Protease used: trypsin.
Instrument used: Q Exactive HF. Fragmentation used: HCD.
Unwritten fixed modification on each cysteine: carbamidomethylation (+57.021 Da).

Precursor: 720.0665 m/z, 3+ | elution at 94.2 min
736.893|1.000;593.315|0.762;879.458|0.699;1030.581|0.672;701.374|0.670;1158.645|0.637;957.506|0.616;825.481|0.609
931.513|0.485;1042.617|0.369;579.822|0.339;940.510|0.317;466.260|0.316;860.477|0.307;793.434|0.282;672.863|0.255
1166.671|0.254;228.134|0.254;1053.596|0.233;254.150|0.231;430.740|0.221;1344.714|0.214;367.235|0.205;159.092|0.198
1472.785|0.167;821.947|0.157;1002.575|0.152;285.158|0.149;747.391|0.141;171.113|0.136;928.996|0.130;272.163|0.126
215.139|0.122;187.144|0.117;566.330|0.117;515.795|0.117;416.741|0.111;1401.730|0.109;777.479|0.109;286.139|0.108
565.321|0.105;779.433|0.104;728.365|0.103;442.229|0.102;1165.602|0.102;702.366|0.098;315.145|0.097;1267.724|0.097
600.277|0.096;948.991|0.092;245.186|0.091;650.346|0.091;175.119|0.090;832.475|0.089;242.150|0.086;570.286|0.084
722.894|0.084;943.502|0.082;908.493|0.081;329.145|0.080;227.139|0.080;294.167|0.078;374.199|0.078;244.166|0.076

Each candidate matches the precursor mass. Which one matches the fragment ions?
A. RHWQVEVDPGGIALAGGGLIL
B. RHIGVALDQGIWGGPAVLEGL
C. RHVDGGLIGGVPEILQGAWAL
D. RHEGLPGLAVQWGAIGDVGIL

Choose D, RHEGLPGLAVQWGAIGDVGIL. The b and y ions that match come to 3 for A, 2 for B, 3 for C and 24 for D.

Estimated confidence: secure
Labelled peaks: 245.186 y2, 294.167 b2, 593.315 b5, 747.391 b7, 374.199 b7^2+, 860.477 b8, 430.740 b8^2+, 931.513 b9, 466.260 b9^2+, 1030.581 b10, 515.795 b10^2+, 1158.645 b11, 579.822 b11^2+, 1344.714 b12, 672.863 b12^2+, 1401.730 b13, 701.374 b13^2+, 1472.785 b14, 736.893 b14^2+, 793.434 b15^2+, 821.947 b16^2+, 879.458 b17^2+, 928.996 b18^2+, 957.506 b19^2+, 948.991 b19-NH3^2+, 565.321 a5, 832.475 a8, 171.113 internal-GL, 228.134 internal-VQ, 242.150 internal-GLA, 286.139 internal-IGD, 315.145 internal-QW, 329.145 internal-GDVG, 566.330 internal-PGLAVQ, 159.092 W immonium